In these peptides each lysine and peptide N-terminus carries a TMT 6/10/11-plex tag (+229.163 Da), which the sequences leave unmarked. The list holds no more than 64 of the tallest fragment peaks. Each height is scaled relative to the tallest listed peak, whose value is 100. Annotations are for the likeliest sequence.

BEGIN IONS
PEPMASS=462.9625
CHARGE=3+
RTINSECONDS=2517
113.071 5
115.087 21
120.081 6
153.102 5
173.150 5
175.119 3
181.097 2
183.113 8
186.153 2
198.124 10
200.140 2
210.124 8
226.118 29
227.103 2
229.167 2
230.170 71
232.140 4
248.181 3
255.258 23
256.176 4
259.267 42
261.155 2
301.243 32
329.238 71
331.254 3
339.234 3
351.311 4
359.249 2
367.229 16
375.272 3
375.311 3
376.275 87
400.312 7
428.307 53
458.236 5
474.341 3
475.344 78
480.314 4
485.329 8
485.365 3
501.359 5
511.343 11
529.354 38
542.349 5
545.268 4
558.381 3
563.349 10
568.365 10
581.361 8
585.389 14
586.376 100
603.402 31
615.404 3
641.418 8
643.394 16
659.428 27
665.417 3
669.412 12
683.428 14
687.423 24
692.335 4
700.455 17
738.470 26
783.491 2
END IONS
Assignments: int PQ-CO = 198.124 | int PQ = 226.118 | intact tag = 230.170 | a1 = 301.243 | b1 = 329.238 | y1-NH3 = 359.249 | y1 = 376.275 | a2 = 400.312 | b2 = 428.307 | y2 = 475.344 | a3 = 501.359 | b3-H2O = 511.343 | b3 = 529.354 | a4 = 558.381 | b4-H2O = 568.365 | y3-H2O = 585.389 | b4 = 586.376 | y3 = 603.402 | a5 = 659.428 | b5-H2O = 669.412 | y4-NH3 = 683.428 | b5 = 687.423 | y4 = 700.455 | y5-H2O = 783.491
Call: VVTGTPQVK (99%)
Modifications: only the fixed ones
Explained intensity: 72%
Bonds covered: 8 of 8
Source protein: Seed biotin-containing protein SBP65 (KIW84_057599, A0A9D4X1H4)
Position in protein: 124-132
Species: Pisum sativum

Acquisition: The biological material was derived from Lathyrus oleraceus subsp. oleraceus. Conditions of this sample: material: seed protein isolate. The peptides result from digestion with trypsin. The instrument was Q Exactive.